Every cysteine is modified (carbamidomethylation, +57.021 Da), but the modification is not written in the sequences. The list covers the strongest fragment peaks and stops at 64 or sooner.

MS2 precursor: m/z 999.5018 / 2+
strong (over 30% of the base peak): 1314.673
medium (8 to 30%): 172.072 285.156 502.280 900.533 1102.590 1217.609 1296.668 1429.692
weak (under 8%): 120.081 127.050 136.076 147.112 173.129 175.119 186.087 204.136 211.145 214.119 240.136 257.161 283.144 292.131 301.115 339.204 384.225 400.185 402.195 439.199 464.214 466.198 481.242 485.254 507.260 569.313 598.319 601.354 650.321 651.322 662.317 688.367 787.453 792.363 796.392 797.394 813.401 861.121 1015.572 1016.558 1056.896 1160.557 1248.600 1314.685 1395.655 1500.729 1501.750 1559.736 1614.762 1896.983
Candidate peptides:
- GNLVNADPN(deam)SDLSVVPVMR	firm
Modified residues: deamidation on N9
Intensity explained: 80%
Cleavages seen: 14 of 18
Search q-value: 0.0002
Observed mass: 1996.989 Da
Peak annotations:
* 172.07 = b2
* 175.12 = y1
* 186.09 = int. NA
* 214.12 = int. VN
* 257.16 = a3
* 285.16 = b3
* 301.12 = int. NAD
* 384.23 = b4
* 400.19 = int. VNAD
* 481.24 = b5-NH3
* 485.25 = y4-NH3
* 502.28 = y4
* 569.31 = b6
* 601.35 = y5
* 787.45 = y7
* 900.53 = y8
* 1015.57 = y9
* 1102.59 = y10
* 1217.61 = y11
* 1296.67 = y12-H2O
* 1314.67 = y12
* 1429.69 = y13
* 1500.73 = y14
* 1614.76 = y15

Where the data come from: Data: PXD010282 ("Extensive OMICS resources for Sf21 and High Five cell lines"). Organisms in this study: Spodoptera frugiperda and Trichoplusia ni. Experimental condition: strain: High Five; material: cells; extract: tryptic peptides, high pH reversed-phase prefractionated; method: MaxQuant Andromeda peak list, HCD FTMS. The proteins underwent trypsin digestion. Fragments with a clear isotope pattern were recalculated as singly charged ions.